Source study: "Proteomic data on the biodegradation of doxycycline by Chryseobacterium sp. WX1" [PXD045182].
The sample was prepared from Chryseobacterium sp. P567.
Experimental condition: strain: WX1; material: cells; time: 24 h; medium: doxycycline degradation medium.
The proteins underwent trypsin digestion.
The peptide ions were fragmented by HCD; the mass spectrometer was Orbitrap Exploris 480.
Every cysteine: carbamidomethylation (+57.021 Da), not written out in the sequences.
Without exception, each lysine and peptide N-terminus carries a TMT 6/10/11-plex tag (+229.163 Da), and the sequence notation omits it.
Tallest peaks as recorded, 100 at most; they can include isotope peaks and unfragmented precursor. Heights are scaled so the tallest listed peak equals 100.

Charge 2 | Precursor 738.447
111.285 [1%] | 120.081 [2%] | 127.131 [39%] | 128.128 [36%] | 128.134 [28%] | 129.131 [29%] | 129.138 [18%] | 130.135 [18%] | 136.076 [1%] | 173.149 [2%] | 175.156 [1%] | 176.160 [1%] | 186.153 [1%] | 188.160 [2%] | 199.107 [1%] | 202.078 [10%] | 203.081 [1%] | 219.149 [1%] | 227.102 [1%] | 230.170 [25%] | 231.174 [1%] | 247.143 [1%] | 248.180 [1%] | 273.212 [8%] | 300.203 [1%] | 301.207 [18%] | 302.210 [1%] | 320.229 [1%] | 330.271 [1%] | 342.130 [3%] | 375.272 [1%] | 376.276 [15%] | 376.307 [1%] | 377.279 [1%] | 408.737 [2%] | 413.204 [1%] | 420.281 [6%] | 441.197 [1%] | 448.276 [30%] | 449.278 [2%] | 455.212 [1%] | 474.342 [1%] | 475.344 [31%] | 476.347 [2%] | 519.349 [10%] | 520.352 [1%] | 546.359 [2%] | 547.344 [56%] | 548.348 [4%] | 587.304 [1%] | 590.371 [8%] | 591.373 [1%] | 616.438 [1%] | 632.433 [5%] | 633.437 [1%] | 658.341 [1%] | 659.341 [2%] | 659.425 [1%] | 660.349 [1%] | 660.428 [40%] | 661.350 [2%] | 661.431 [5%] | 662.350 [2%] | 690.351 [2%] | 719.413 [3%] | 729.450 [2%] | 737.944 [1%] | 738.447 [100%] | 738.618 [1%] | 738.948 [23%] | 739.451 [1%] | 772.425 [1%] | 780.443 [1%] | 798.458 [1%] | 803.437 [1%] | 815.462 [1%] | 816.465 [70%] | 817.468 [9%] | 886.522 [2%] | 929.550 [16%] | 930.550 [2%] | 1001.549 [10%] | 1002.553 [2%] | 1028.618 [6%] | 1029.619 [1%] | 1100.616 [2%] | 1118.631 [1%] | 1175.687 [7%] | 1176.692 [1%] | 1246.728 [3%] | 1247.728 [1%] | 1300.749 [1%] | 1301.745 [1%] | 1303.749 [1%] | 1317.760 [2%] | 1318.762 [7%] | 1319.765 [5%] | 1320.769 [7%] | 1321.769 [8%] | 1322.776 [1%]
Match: AFVIPEDVK - 0.99
Modified residues: only the fixed ones | Elemental formula: C64[13C]8H116N12[15N]2O18 | Theoretical neutral mass: 1474.8801 Da | Bonds covered: 8 of 8 | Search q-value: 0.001 | Measured neutral mass: 1474.879 Da | Order taken from the database: none
Assignments: imm(F) = 120.081 | tag reporter = 127.131 | tag reporter = 128.128 | tag reporter = 128.134 | tag reporter = 129.131 | tag reporter = 129.138 | tag reporter = 130.135 | PE-CO internal = 199.107 | FV-CO internal = 219.149 | PE internal = 227.102 | whole tag = 230.170 | whole tag+i = 231.174 | FV internal = 247.143 | a1 = 273.212 | b1 = 301.207 | b1+i = 302.210 | PED internal = 342.130 | y1 = 376.276 | y1+i = 377.279 | y5^2 = 408.737 | a2 = 420.281 | PEDV internal = 441.197 | b2 = 448.276 | b2+i = 449.278 | IPED internal = 455.212 | y2 = 475.344 | y2+i = 476.347 | a3 = 519.349 | a3+i = 520.352 | b3 = 547.344 | b3+i = 548.348 | y3 = 590.371 | y3+i = 591.373 | a4 = 632.433 | a4+i = 633.437 | b4 = 660.428 | b4+i = 661.431 | y4 = 719.413 | precursor^2 = 738.447 | precursor^2+i = 738.948 | precursor^2+2i = 739.451 | y5-H2O = 798.458 | y5 = 816.465 | y5+i = 817.468 | b6 = 886.522 | y6 = 929.550 | y6+i = 930.550 | b7 = 1001.549 | b7+i = 1002.553 | y7 = 1028.618 | y7+i = 1029.619 | b8 = 1100.616 | y8 = 1175.687 | y8+i = 1176.692